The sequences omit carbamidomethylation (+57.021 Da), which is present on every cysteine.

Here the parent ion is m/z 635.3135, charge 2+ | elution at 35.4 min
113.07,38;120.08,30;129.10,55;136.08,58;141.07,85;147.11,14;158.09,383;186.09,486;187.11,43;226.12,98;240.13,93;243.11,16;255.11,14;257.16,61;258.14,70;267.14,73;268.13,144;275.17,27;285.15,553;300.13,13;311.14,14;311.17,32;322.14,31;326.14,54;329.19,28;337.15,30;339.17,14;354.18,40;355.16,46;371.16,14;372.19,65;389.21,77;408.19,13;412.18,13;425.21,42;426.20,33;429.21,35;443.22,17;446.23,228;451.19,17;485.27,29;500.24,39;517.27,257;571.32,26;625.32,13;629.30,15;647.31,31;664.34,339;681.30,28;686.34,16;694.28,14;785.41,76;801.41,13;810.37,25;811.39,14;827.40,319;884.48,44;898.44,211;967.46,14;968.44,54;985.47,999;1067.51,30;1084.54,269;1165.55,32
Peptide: NAVSAYFAGNQK
Chance of being right: 0.99
Formula: C56H84N16O18
Theoretical neutral mass: 1268.6149 Da
Explained intensity: 86%
Backbone bonds with an ion: 10 of 11
Organism: Homo sapiens
Stretches of unproven order: N1-A2
Assigned peaks: 120.08 -> Imm-F; 129.10 -> y1-H2O; 136.08 -> Imm-Y; 147.11 -> y1; 158.09 -> a2; 186.09 -> b2; 187.11 -> internal VS; 243.11 -> internal NQ; 257.16 -> a3; 258.14 -> y2-NH3; 267.14 -> b3-H2O; 268.13 -> b3-NH3; 275.17 -> y2; 285.15 -> b3; 300.13 -> internal GNQ; 311.14 -> internal YF; 322.14 -> internal SAY; 354.18 -> b4-H2O; 355.16 -> b4-NH3; 371.16 -> internal AGNQ; 372.19 -> b4; 389.21 -> y3; 425.21 -> b5-H2O; 426.20 -> b5-NH3; 429.21 -> y4-NH3; 443.22 -> b5; 446.23 -> y4; 500.24 -> y5-NH3; 517.27 -> y5; 647.31 -> y6-NH3; 664.34 -> y6; 810.37 -> y7-NH3; 827.40 -> y7; 898.44 -> y8; 967.46 -> y9-H2O; 968.44 -> y9-NH3; 985.47 -> y9; 1067.51 -> y10-NH3; 1084.54 -> y10

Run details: The sample under study is from Homo sapiens. Fragmentation: HCD.